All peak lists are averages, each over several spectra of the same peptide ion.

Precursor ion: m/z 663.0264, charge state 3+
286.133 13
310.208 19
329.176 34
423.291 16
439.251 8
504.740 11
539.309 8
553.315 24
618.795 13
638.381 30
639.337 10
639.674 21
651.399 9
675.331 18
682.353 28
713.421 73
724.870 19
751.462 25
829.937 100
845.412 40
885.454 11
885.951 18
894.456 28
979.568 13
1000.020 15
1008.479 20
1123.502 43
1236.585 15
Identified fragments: 553.315 = y4, 682.353 = y5 +E, 845.412 = y6 +Y, 1008.479 = y7 +Y, 504.740 = y7^2, 1123.502 = y8 +D, 1236.585 = y9 +I, 618.795 = y9^2, 675.331 = y10^2 +L, 724.870 = y11^2 +V, 829.937 = y13^2 +PL, 894.456 = y14^2 +E, 639.337 = y15^3 +K, 329.176 = b3 +AKE, 539.309 = b5 +PL, 638.381 = b6 +V, 751.462 = b7 +L, 979.568 = b9 +ID, 885.454 = y14-H2O^2, 885.951 = y14-NH3^2, 310.208 = internal PLV, 423.291 = internal PLVL, 439.251 = internal EPLV, 651.399 = internal PLVLID, 639.674 = y15^3 13C
Potential peptides: {"AKEPLVLIDYYEQHLR": "99%"}
Formula: C92H143N23O26
Cleavages seen: 11 of 15

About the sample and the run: Sample source (organism): Zea mays. For these spectra the fragmentation method was CID.